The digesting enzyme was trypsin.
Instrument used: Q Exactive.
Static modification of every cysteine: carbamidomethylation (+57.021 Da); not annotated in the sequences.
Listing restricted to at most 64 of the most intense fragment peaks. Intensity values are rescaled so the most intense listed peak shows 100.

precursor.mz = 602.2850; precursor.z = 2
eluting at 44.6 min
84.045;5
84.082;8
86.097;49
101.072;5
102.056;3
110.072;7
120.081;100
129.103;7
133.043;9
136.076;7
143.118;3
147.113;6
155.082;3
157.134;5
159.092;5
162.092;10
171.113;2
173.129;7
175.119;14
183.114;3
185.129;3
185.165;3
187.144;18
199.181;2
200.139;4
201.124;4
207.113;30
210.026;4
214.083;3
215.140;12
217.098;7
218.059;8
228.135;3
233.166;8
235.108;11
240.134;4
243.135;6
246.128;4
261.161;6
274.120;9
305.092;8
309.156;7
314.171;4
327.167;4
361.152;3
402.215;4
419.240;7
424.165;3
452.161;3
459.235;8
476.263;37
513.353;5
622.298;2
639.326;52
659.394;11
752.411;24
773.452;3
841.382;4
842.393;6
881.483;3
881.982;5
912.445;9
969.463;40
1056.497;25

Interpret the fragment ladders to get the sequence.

With a charge of 2+, the precursor at m/z 602.2850 amounts to 1202.555 Da as a neutral molecule.

y ions read from the C-terminal end; the starting point is water plus a proton (19.018):
y1 175.119: +156.101 = R
y3 419.240: +244.121 = possibly F + P, or L/I + M
y4 476.263: +57.023 = G
y5 639.326: +163.063 = Y
y6 752.411: +113.085 = L/I
y7 912.445: +160.034 = C(+57.02)
y8 969.463: +57.018 = G
y9 1056.497: +87.034 = S
Gap between the last y ion and the whole peptide (MH+): 147.07 = F

b ladder from the N-terminus, baseline proton = 1.007:
b2 235.108: +234.101 = possibly A + Y, or F + S, or H + P
b4 452.161: +217.053 = possibly C(+57.02) + G

Together the steps give FSGCLYG[244.121 Da]R, with each open stretch written as its mass. I and L are not distinguished.

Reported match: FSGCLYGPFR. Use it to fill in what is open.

Gap 244.121 -> PF (244.121)
Peptide mass: 1202.554 Da (calculated).

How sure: 0.99
Peak identities:
ion	m/z
imm L/I	86.097
imm F	120.081
imm C(cam)	133.043
imm Y	136.076
int. GP	155.082
y1	175.119
a2	207.113
b2-H2O	217.098
int. GC	218.059
b2	235.108
b3-H2O	274.120
int. SGC	305.092
y3-NH3	402.215
y3	419.240
a4	424.165
b4	452.161
y4-NH3	459.235
y4	476.263
y5-NH3	622.298
y5	639.326
y6	752.411
y7	912.445
y8	969.463
y9	1056.497